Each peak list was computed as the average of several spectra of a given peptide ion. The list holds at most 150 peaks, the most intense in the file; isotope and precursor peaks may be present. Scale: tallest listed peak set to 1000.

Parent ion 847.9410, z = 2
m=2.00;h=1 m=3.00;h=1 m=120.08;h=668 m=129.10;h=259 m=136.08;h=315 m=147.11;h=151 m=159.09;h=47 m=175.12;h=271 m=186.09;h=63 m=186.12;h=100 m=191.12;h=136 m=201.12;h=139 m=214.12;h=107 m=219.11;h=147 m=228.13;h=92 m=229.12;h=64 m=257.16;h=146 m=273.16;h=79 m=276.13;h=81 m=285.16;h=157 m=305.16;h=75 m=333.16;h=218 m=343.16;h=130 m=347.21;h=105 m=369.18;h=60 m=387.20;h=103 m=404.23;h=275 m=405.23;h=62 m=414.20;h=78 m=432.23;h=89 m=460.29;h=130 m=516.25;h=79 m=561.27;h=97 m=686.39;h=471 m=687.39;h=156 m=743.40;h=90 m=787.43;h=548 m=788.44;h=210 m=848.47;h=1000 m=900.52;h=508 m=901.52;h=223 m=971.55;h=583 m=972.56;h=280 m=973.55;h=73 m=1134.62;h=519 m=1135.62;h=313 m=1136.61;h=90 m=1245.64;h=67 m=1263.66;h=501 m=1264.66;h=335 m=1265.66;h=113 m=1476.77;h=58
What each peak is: y1 +R (175.12), y3 +AT (347.21), y4 +I (460.29), y6 +PE (686.39), y7 +T (787.43), y8 +I (900.52), y9 +A (971.55), y10 +Y (1134.62), y11 +E (1263.66), y14 +GGV (1476.77), b2 +FA (219.11), b3 +G (276.13), b4 +G (333.16), b5 +V (432.23), b6 +E (561.27), y11-H2O (1245.64), a2 (191.12), a4 (305.16), a5 (404.23), int. AGG (186.09), int. VE-CO (201.12), int. GGV (214.12), int. VE (229.12), int. AGGV (285.16), int. GGVE (343.16), imm(F) (120.08), imm(Y) (136.08), a5 13C (405.23), y6 13C (687.39), y7 13C (788.44), y8 13C (901.52), y9 13C (972.56), y9 13C2 (973.55), y10 13C (1135.62), y10 13C2 (1136.61), y11 13C (1264.66), y11 13C2 (1265.66)
Candidate: FAGGVEYAITPEIATR (prob. 0.99)
PTMs: none; Matched intensity: 79%; Backbone bonds with an ion: 12 of 15; Taxon: Escherichia coli

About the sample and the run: The sample is from Escherichia coli. Fragmentation | HCD.